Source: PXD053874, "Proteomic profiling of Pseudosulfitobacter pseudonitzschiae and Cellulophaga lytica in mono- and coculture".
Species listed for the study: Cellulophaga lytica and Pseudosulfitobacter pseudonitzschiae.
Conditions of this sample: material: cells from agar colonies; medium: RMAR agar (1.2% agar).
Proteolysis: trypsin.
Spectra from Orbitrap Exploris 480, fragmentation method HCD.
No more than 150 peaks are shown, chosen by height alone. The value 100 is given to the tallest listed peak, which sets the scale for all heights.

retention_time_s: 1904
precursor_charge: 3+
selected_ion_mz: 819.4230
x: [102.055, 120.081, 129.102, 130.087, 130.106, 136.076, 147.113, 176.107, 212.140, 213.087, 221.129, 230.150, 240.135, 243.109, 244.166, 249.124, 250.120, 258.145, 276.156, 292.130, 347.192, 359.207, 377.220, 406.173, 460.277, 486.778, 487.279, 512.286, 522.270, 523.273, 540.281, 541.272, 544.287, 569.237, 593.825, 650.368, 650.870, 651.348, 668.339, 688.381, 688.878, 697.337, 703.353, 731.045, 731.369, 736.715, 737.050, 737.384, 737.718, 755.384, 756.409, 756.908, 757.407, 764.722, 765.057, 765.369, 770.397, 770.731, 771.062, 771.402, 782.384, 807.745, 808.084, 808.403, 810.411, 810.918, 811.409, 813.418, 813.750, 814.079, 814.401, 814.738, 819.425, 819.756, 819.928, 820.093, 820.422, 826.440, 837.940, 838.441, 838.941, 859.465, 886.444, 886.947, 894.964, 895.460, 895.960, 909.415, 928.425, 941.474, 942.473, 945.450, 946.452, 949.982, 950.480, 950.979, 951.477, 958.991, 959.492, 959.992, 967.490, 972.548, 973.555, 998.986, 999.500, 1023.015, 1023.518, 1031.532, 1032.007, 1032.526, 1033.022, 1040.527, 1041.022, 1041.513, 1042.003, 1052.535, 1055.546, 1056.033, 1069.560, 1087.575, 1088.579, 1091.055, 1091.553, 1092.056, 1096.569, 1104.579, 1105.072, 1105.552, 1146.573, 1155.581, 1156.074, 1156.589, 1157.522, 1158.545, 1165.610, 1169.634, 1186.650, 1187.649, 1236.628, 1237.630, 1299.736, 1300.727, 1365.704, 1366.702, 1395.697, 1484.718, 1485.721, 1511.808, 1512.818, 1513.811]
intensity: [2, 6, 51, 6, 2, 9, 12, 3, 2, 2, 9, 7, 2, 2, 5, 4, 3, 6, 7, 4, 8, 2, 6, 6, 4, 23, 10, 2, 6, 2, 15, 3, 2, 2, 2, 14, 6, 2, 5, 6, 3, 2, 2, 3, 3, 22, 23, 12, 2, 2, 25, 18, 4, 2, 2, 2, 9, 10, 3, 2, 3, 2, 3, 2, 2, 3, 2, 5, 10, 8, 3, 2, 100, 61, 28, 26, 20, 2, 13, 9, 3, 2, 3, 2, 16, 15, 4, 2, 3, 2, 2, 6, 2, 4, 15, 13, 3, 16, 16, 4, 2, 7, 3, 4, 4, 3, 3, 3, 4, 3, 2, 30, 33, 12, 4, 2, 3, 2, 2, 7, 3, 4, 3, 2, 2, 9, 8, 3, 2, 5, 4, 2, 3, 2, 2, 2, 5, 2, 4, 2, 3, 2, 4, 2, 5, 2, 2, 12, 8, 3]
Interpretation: FTKYQNYPDIVDLRNEIAEK - 99%
Elemental formula: C111H170N28O35 | Monoisotopic mass: 2455.2383 Da | Precursor error: +3.6 ppm | Matched intensity: 86% | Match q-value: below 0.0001 | Taxon: Cellulophaga lytica | Precursor neutral mass: 2455.247 Da | Order not shown by the fragments: P8-D9, N15-E16
Marked peaks:
102.055 E immonium
120.081 F immonium
129.102 y1-H2O
130.087 y1-NH3
130.106 y1-H2O iso1
136.076 Y immonium
147.113 y1
212.140 internal-TK-H2O
213.087 internal-PD
221.129 a2
230.150 internal-TK
243.109 internal-QN
249.124 b2
258.145 y2-H2O
276.156 y2
292.130 internal-YQ
347.192 y3
359.207 b3-H2O
377.220 b3
406.173 internal-YQN
460.277 y4
486.778 y8^2
487.279 y8^2 iso1
512.286 a4
522.270 b4-H2O
523.273 b4-H2O iso1
540.281 b4
544.287 y9^2
569.237 internal-YQNY
593.825 y10^2
650.368 y11^2
650.870 y11^2 iso1
668.339 b5
703.353 y6
736.715 y18^3
737.050 y18^3 iso1
737.384 y18^3 iso2
737.718 y18^3 iso3
756.409 y13^2
756.908 y13^2 iso1
757.407 y13^2 iso2
765.369 b6-NH3
770.397 y19^3
770.731 y19^3 iso1
771.062 y19^3 iso2
771.402 y19^3 iso3
782.384 b6
813.418 parent-H2O^3
813.750 parent-NH3^3
814.079 parent-NH3^3 iso1
819.425 parent^3
819.756 parent^3 iso1
820.093 parent^3 iso2
820.422 parent^3 iso3
837.940 y14^2
838.441 y14^2 iso1
838.941 y14^2 iso2
859.465 y7
886.444 y15-NH3^2
886.947 y15-NH3^2 iso1
894.964 y15^2
895.460 y15^2 iso1
895.960 y15^2 iso2
928.425 b7-NH3
945.450 b7
946.452 b7 iso1
949.982 y16-H2O^2
950.480 y16-NH3^2
950.979 y16-NH3^2 iso1
951.477 y16-NH3^2 iso2
958.991 y16^2
959.492 y16^2 iso1
959.992 y16^2 iso2
972.548 y8
973.555 y8 iso1
998.986 b16^2
1031.532 y17-H2O^2
1032.007 y17-NH3^2
1040.527 y17^2
1041.022 y17^2 iso1
1055.546 b17^2
1069.560 y9-H2O
1087.575 y9
1088.579 y9 iso1
1091.055 b18^2
1091.553 b18^2 iso1
1092.056 b18^2 iso2
1104.579 y18^2
1105.072 y18^2 iso1
1146.573 b19-H2O^2
1155.581 b19^2
1156.074 b19^2 iso1
1157.522 b9
1169.634 y10-NH3
1186.650 y10
1187.649 y10 iso1
1299.736 y11
1484.718 b12
1485.721 b12 iso1
1511.808 y13
1512.818 y13 iso1
1513.811 y13 iso2